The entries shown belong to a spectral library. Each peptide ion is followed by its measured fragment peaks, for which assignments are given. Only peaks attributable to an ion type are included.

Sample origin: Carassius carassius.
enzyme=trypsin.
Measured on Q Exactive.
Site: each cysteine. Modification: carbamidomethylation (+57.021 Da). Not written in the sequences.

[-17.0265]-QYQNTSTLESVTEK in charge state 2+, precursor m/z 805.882
216.098|9[internal-NT]  247.108|38[a2]
258.145|9[y2-H2O]  275.103|16[b2]
377.202|48[y3]  403.160|52[b3]
563.301|18[y5]  600.240|24[b5-H2O]
618.249|50[b5]  692.352|20[y6]
906.476|51[y8]  993.508|100[y9]
1208.600|63[y11]
Match probability: 99%